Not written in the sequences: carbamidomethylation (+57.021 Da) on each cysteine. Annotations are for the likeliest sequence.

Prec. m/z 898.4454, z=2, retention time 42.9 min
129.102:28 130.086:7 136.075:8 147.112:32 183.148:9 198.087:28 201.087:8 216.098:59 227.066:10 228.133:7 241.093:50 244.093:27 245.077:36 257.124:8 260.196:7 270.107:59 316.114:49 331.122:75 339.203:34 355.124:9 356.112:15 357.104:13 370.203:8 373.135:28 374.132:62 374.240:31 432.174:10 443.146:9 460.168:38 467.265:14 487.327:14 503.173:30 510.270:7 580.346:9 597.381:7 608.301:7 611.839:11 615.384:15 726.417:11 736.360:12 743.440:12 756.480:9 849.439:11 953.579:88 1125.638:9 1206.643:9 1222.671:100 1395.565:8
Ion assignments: {"129.102": "y(1)-H2O", "130.086": "y(1)-NH3", "147.112": "y(1)", "201.087": "internal EA", "216.098": "internal QD-CO", "227.066": "internal DE-H2O", "228.133": "internal LN", "241.093": "b(2)-H2O", "244.093": "internal QD", "245.077": "internal DE", "257.124": "internal QQ", "260.196": "y(2)", "270.107": "internal PGD", "316.114": "internal DEA", "339.203": "internal PIQ", "355.124": "internal QDE-H2O", "357.104": "b(3)-NH3", "373.135": "internal QDE", "374.132": "b(3)", "374.240": "y(3)", "467.265": "internal PIQQ", "487.327": "y(4)", "503.173": "b(4)", "580.346": "internal PIQQL", "608.301": "internal PGDPIQ", "611.839": "y(11)++", "615.384": "y(5)", "726.417": "y(6)-NH3", "743.440": "y(6)", "953.579": "y(8)", "1125.638": "y(10)", "1222.671": "y(11)"}
Likeliest peptide: (+43.01)-SQDEAPGDPIQQLNLK
Probability: 0.99
Modifications: carbamylation on the N-terminus; Molecular formula: C75H122N22O29; Theoretical neutral mass: 1794.8748 Da; Precursor mass error: +0.8 ppm; Protein match: Fermitin family homolog 3 (FERMT3, Q86UX7); Measured neutral mass: 1794.876 Da

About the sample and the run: The sample is from Homo sapiens. Experimental condition: material: lung tissue; clinical group: lung squamous cell carcinoma tumor; method: label-free LC-MS/MS, Q Exactive, basic reversed-phase fractionation; fraction: bRPLC fraction 09. The sample was digested using trypsin. Fragmentation method: HCD.